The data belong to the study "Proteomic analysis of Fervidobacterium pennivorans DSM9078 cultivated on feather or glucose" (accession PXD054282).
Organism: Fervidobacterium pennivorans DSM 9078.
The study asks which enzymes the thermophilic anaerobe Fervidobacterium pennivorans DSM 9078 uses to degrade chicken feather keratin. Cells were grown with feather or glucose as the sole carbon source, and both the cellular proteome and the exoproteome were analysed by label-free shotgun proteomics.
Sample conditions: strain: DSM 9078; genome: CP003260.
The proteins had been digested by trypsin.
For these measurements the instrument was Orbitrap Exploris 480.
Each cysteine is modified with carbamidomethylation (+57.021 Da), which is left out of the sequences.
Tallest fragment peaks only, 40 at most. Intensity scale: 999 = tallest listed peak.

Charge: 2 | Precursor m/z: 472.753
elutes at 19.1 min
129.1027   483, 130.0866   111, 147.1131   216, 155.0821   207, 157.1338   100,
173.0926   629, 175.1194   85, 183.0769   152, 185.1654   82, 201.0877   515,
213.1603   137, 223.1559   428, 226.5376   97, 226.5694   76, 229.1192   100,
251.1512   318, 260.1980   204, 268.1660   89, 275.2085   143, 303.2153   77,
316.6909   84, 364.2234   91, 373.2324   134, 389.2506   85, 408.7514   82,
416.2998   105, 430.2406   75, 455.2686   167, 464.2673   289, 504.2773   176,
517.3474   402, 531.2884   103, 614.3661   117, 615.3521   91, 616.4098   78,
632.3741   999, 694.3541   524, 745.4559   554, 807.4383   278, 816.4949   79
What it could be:
#1 HLYTPTGR - secure, 99%
Modified residues: none
Chemical formula: C42H65N13O12
Calculated monoisotopic mass: 943.4876 Da
Share of listed intensity explained: 21%
Bonds covered: 5 of 7
Protein: DNA mismatch repair protein MutL (Ferpe_1971, H9UES6)
Position in protein: 356-363
Neutral mass: 943.491 Da
Assignments:
175.1194,y1
430.2406,y4
531.2884,y5
694.3541,y6
807.4383,y7
251.1512,b2
223.1559,a2